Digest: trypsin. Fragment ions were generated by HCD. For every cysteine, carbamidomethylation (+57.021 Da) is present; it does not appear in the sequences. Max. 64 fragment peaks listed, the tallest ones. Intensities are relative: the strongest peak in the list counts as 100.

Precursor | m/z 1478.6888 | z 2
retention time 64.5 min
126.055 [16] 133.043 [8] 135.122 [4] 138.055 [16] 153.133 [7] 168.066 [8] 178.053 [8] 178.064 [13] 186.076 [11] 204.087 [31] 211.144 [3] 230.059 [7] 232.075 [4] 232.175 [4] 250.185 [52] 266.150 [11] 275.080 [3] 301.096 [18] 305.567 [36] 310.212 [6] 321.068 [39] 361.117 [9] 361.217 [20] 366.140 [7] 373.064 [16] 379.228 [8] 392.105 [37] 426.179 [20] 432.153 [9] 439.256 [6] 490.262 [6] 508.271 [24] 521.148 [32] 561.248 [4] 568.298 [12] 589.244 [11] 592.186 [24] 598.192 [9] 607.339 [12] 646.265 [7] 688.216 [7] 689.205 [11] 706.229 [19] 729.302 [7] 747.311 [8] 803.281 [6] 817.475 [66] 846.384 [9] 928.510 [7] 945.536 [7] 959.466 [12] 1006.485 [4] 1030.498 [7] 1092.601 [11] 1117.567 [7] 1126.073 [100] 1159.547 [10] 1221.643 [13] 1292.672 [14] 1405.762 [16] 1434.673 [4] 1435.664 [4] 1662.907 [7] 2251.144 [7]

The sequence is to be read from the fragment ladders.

A precursor at m/z 1478.6888 with charge 2+ means a neutral mass of 2955.363 Da.

Reading from the C-terminal end, the y series starts at water plus a proton (19.018):
y1 153.133: +134.115 = K(+6.02)
y2 250.185: +97.052 = P
y3 379.228: +129.043 = E
y4 508.271: +129.043 = E
y5 607.339: +99.068 = V
y7 817.475: +210.136 = a gap that fits L/I + P (order open)
y8 945.536: +128.061 = Q
y9 1092.601: +147.065 = F
y10 1221.643: +129.042 = E
y11 1292.672: +71.029 = A
y12 1405.762: +113.090 = L/I
y? 1662.907: +257.145 = a gap that fits E + K, or R + T (order open)
y? 2251.144: +588.237 = an unresolved gap
Last y ion to MH+: 705.23 = an unresolved gap

b series from the N-terminal end, starting value H+ (1.007):
b2 321.068: +320.061 = possibly C(+57.02) + C(+57.02)
b3 392.105: +71.037 = A
b4 521.148: +129.043 = E
b5 592.186: +71.038 = A
b6 706.229: +114.043 = N
b7 803.281: +97.052 = P

Given the precursor mass, the b ion at 803.281 and the y ion at 1662.907 break bonds that are 491.19 apart: an unresolved gap

So far the sequence reads [320.061]AEANP[491.19][257.145]LAEFQ[210.136]VEEPK(+6.02), with masses in place of the unread parts. Leu and Ile weigh the same, so both are written L.

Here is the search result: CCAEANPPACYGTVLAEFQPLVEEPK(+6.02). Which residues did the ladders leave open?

C(+57.02)C(+57.02) weighs 320.061, for the gap of 320.061.
PAC(+57.02)Y weighs 491.184, for the gap of 491.19.
GTV weighs 257.138, for the gap of 257.145.
PL weighs 210.137, for the gap of 210.136.
Peptide mass: 2955.355 Da (calculated).

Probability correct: 99%
Peak assignments: {"a1": 133.043, "y1-H2O": 135.122, "y1": 153.133, "int(PL)": 211.144, "int(CA)": 232.075, "y2-H2O": 232.175, "y2": 250.185, "int(PPA)": 266.150, "int(PLV)": 310.212, "b2": 321.068, "int(CAE)": 361.117, "y3-H2O": 361.217, "y3": 379.228, "b3": 392.105, "int(PPAC)": 426.179, "int(CAEA)": 432.153, "int(PLVE)": 439.256, "y4-H2O": 490.262, "y4": 508.271, "b4": 521.148, "int(PLVEE)": 568.298, "int(PPACY)": 589.244, "b5": 592.186, "y5": 607.339, "int(PPACYG)": 646.265, "b6-H2O": 688.216, "b6-NH3": 689.205, "b6": 706.229, "b7": 803.281, "y7": 817.475, "y8-NH3": 928.510, "y8": 945.536, "y9": 1092.601, "y20-NH3++": 1117.567, "y20++": 1126.073, "y10": 1221.643, "y11": 1292.672, "y12": 1405.762, "y15": 1662.907, "y20": 2251.144}